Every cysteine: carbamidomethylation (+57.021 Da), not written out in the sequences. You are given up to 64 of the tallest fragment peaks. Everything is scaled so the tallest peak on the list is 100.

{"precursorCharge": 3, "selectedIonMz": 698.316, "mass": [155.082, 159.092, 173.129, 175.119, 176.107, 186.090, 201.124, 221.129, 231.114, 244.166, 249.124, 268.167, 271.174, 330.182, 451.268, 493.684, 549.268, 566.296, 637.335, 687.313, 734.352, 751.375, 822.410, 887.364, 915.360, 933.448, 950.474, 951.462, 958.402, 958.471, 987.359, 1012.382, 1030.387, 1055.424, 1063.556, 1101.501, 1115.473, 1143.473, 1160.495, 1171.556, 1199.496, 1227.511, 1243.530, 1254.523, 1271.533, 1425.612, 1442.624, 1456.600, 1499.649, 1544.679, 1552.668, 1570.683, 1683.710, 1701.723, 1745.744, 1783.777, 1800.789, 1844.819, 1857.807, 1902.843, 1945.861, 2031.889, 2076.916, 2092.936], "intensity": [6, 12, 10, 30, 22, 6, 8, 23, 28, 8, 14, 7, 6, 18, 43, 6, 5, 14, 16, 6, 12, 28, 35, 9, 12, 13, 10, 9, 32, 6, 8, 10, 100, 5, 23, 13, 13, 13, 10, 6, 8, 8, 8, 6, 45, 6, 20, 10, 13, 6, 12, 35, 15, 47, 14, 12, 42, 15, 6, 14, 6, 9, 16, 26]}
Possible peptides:
1. FTVMATPEDLQANADYIR with a calcium ion in place of two protons (+37.947 Da) (unlocalised) [90%]
Protein: Biotin carboxylase (SMACR_09567, A0A8S8ZG96)
Annotation: {"b9": 1030.387, "b11": 1271.533, "y3": 451.268, "y7": 822.410, "y1": 175.119, "y6": 751.375, "b2-18": 231.114, "precursor": 2092.936, "y9": 1063.556, "a2": 221.129, "y12": 1442.624, "b3-18": 330.182, "y5": 637.335, "y16": 1844.819, "b2": 249.124, "y4": 566.296, "y15": 1745.744, "y8-17": 933.448, "a10": 1115.473, "b10": 1143.473, "y6-17": 734.352, "b13": 1456.600, "y8": 950.474, "b9-18": 1012.382, "internal TV-28": 173.129, "internal TV": 201.124, "y10-17": 1199.496, "a11": 1243.530, "y17": 1945.861, "y12-17": 1425.612, "y2-17": 271.174, "internal AN": 186.090, "y4-17": 549.268}

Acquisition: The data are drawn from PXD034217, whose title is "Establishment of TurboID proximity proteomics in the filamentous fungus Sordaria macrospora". The sample was sourced from Sordaria macrospora. Experimental condition: material: mycelium; medium: Sordaria Westergaard's medium with 50 nM biotin and 40 mg/L arginine; time: 4 days growth; treatment: biotin boost 10 µM, 30 min; extract: biotin affinity purification (Strep-Tactin). For digestion, trypsin was used. Run on Q Exactive HF. These are deconvoluted peaks, so an ion of higher charge, the precursor included, can appear at its 1+ m/z.